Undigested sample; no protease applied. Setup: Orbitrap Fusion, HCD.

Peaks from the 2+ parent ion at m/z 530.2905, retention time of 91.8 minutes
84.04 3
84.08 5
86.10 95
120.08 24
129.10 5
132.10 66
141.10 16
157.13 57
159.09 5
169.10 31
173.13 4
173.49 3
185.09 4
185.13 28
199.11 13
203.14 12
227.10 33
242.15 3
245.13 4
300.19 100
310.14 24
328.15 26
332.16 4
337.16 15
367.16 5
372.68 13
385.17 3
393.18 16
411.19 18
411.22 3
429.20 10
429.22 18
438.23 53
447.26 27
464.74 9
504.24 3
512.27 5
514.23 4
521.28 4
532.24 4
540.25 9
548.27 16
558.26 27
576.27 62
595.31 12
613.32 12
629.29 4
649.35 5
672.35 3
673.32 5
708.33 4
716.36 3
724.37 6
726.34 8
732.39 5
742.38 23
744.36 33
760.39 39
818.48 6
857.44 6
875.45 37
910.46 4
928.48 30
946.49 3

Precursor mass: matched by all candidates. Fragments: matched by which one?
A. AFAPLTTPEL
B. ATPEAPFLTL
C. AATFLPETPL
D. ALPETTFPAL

Which one? D, ALPETTFPAL.

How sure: very high
Matched peaks: {"E-H2O immonium": 84.04, "L/I immonium": 86.10, "F immonium": 120.08, "y1": 132.10, "internal-PA-CO": 141.10, "a2": 157.13, "internal-PA": 169.10, "b2": 185.13, "internal-PE-CO": 199.11, "y2": 203.14, "internal-PE": 227.10, "internal-FP": 245.13, "y3": 300.19, "internal-PET-H2O": 310.14, "internal-PET": 328.15, "b4": 411.22, "internal-PETT": 429.20, "y4": 447.26, "b5": 512.27, "prec-H2O++": 521.28, "internal-PETTF": 576.27, "b6-H2O": 595.31, "b6": 613.32, "y6": 649.35, "internal-PETTFP": 673.32, "a7": 732.39, "b7-H2O": 742.38, "b7": 760.39, "b8": 857.44, "y8": 875.45, "b9-H2O": 910.46, "b9": 928.48}